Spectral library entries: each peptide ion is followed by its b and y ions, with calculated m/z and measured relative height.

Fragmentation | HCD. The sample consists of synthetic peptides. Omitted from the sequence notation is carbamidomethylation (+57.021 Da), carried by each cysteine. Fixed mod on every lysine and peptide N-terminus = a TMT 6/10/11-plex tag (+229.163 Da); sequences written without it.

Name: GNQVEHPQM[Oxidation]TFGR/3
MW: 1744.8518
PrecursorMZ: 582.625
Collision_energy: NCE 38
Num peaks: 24
175.119 13 y1
232.140 7 y2
287.192 3 b1
378.179 2 y6++
379.209 25 y3
401.235 13 b2
426.705 50 y7++
447.735 60 b6++
480.257 17 y4
495.235 6 y8++
496.262 5 b7++
529.293 69 b3
560.291 12 b8++
609.290 1 y10++
627.292 9 y5
628.362 38 b4
633.809 2 b9++
684.332 1 b10++
755.350 8 y6
757.404 100 b5
852.403 20 y7
894.463 24 b6
989.462 2 y8
1118.505 1 y9

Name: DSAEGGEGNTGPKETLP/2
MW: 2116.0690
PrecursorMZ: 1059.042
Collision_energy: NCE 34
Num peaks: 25
116.071 2 y1
345.197 39 b1
432.229 19 b2
503.266 19 b3
632.309 39 b4
689.330 11 b5
746.352 11 b6
829.923 33 b13++
843.431 2 y15++
875.394 23 b7
894.444 71 b14++
913.556 11 y6
932.416 8 b8
944.968 100 b15++
970.577 15 y7
1001.510 99 b16++
1046.459 17 b9
1071.625 8 y8
1147.506 9 b10
1185.668 2 y9
1204.528 11 b11
1242.689 7 y10
1371.732 3 y11
1485.775 7 y13
1772.886 3 y16

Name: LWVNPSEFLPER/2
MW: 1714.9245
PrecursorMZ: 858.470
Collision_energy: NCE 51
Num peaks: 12
175.119 53 y1
304.162 3 y2
343.254 100 b1
401.214 19 y3
514.298 5 y4
529.334 51 b2
628.402 22 b3
661.367 5 y5
742.445 21 b4
790.409 1 y6
926.530 1 b6
974.494 2 y8

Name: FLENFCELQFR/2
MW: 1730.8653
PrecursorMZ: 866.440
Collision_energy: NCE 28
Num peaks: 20
175.119 58 y1
322.187 17 y2
377.239 100 b1
450.246 16 y3
490.323 56 b2
563.330 63 y4
619.365 71 b3
692.373 7 y5
733.408 28 b4
852.403 18 y6
880.477 34 b5
999.472 17 y7
1040.507 17 b6
1113.515 52 y8
1169.550 67 b7
1242.557 44 y9
1282.634 28 b8
1355.641 62 y10
1410.693 29 b9
1557.761 14 b10